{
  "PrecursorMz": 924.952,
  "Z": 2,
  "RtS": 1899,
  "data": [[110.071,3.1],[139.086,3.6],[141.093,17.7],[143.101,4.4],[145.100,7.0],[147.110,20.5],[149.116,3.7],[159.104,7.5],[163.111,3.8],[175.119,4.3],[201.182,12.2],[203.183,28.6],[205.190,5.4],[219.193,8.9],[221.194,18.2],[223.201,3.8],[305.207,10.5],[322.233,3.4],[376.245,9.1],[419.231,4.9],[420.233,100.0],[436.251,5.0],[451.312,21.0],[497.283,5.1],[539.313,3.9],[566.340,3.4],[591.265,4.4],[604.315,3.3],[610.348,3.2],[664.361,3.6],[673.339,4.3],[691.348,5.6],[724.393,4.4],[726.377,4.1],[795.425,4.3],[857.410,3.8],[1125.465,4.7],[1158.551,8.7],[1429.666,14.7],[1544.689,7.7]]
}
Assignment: [iTRAQ8plex]-DPSSPGFMC[Carbamidomethyl]DK[iTRAQ8plex] (confidence 99%)
PTMs: an iTRAQ 8-plex tag on the N-terminus, carbamidomethylation on C9 and an iTRAQ 8-plex tag on K11 | Molecular formula: C65[13C]14H125N19[15N]2O25S2 | Monoisotopic mass: 1847.9007 Da | Cleavages seen: 7 of 10 | Protein match: Peritrophin-44-like protein (C7M84_000705, A0A3R7PRT5) | Species: Penaeus vannamei
Annotation: 420.23: b_1, 451.31: y_1, 566.34: y_2, 604.32: b_3, 673.34: b_4-H2O, 691.35: b_4, 726.38: y_3, 857.41: y_4, 1158.55: y_7, 1429.67: y_10

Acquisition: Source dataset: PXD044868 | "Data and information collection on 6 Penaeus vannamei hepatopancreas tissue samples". Organism: Penaeus vannamei. Sample details: material: hepatopancreas; treatment: white spot syndrome virus infection; time: 12 h post infection. Digested with trypsin. Mass spectrometer used: Q Exactive HF.